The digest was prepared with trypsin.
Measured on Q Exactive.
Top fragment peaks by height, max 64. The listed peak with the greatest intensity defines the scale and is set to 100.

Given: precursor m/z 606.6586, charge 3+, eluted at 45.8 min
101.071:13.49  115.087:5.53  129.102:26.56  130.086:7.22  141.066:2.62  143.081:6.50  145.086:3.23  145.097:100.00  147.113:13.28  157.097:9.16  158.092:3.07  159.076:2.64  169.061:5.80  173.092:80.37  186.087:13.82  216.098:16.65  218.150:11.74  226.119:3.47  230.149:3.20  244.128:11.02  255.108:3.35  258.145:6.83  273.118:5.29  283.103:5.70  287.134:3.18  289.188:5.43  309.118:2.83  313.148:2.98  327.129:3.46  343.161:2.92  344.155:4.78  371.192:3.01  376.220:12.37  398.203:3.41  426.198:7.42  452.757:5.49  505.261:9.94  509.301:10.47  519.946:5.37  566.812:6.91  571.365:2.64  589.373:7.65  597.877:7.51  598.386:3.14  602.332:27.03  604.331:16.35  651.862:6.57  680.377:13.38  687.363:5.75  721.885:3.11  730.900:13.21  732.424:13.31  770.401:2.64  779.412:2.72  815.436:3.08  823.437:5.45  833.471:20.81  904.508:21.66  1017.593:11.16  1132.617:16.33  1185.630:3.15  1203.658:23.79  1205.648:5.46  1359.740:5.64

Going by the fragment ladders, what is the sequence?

At charge 3+, a precursor m/z of 606.6586 gives a neutral mass of 1816.954 Da.

y series, read from the C-terminus, beginning at water plus a proton (19.018):
y1 147.113: +128.095 = K
y2 218.150: +71.037 = A
y3 289.188: +71.038 = A
y4 376.220: +87.032 = S
y5 505.261: +129.041 = E
y6 604.331: +99.070 = V
y7 732.424: +128.093 = K
y8 833.471: +101.047 = T
y9 904.508: +71.037 = A
y10 1017.593: +113.085 = L/I
y11 1132.617: +115.024 = D
y12 1203.658: +71.041 = A
y(n) 1359.740: +156.082 = possibly R, or G + V
MH+ minus the last y ion: 458.22 = an unassigned stretch

b series, read from the N-terminus, starting from a proton (1.007):
b2 173.092: +172.085 = possibly A + T
b3 244.128: +71.036 = A

Between the cleavages of b 244.128 and y 1359.740, by the precursor mass: 215.10 = possibly N + T, or Q + S

Combined: (172.085 Da)A(215.10 Da)(156.082 Da)ADLATKVESAAK. These steps give only the mass of each gap. Read L as L or I.

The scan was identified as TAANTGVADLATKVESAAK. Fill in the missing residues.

172.085: TA, 172.085 by calculation
215.10: NT, 215.091 by calculation
156.082: GV, 156.090 by calculation
Calculated mass 1816.953 Da; observed 1816.954 Da.

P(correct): 0.99
Fragment assignments:
115.09 → internal-AA-CO
129.10 → y1-H2O
130.09 → y1-NH3
141.07 → internal-TG-H2O
143.08 → internal-AA
145.10 → y3^2
147.11 → y1
157.10 → internal-GV
158.09 → internal-AN-CO
159.08 → internal-TG
173.09 → b2
186.09 → internal-AN
216.10 → internal-NT
218.15 → y2
226.12 → b3-H2O
230.15 → internal-TK
244.13 → b3
255.11 → internal-NTG-H2O
258.15 → internal-TGV
273.12 → internal-NTG
287.13 → internal-ANT
289.19 → y3
343.16 → internal-GVAD
344.16 → internal-ANTG
371.19 → internal-ADLA
376.22 → y4
452.76 → y9^2
505.26 → y5
509.30 → y10^2
566.81 → y11^2
602.33 → y12^2
604.33 → y6
651.86 → y13^2
680.38 → y14^2
721.89 → b15^2
730.90 → y15^2
732.42 → y7
779.41 → y16-NH3^2
823.44 → y17^2
833.47 → y8
904.51 → y9
1017.59 → y10
1132.62 → y11
1203.66 → y12
1359.74 → y14